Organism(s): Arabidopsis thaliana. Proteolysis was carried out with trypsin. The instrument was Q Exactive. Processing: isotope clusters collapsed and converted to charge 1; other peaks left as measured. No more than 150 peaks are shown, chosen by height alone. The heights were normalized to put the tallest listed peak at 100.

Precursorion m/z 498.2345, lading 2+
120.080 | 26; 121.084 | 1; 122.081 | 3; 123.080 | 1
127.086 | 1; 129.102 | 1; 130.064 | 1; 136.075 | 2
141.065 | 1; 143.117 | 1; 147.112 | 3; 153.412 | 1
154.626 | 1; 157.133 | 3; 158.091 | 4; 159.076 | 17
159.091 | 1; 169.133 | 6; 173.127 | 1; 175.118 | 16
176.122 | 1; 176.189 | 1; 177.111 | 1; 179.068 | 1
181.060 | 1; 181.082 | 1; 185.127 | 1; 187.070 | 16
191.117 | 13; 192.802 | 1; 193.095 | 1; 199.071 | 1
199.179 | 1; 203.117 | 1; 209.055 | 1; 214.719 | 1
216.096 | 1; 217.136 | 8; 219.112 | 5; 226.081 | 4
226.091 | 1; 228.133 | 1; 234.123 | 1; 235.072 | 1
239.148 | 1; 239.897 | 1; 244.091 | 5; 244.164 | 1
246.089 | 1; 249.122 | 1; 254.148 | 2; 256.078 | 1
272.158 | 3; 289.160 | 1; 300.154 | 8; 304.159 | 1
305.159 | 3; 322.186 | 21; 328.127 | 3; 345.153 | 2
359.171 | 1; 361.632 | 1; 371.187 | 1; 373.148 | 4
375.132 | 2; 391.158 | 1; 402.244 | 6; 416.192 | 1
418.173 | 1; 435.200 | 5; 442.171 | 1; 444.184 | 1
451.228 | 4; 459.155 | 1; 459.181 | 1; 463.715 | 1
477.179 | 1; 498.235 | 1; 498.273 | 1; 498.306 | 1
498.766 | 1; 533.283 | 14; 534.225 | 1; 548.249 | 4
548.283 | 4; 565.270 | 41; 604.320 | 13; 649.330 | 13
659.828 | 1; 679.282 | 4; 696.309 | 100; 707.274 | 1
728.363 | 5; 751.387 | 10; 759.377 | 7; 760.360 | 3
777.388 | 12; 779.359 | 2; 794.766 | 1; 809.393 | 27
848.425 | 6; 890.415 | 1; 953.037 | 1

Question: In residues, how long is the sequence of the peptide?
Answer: A total of 8 residues.

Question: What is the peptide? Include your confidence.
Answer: DAIMNEFR
ID confidence: 99%

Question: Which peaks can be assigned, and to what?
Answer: 696.309: y5; 565.270: y4; 809.393: y6; 120.080: F immonium; 322.186: y2; 159.076: a2; 175.118: y1; 187.070: b2; 300.154: b3; 244.091: internal NE; 226.081: internal NE-H2O; 373.148: internal NEF-H2O; 548.249: y4-NH3; 679.282: y5-NH3; 451.228: y3; 158.091: y1-NH3; 157.133: internal AI-CO; 272.158: a3; 305.159: y2-NH3; 375.132: internal MNE; 121.084: F immonium M+1; 498.235: p²⁺; 185.127: internal AI; 246.089: internal MN; 359.171: internal IMN; 391.158: internal NEF; 176.122: y1 M+1; 216.096: internal NE-CO

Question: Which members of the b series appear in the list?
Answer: b2 and b3.

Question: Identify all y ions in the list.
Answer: y1, y2, y3, y4, y5 and y6.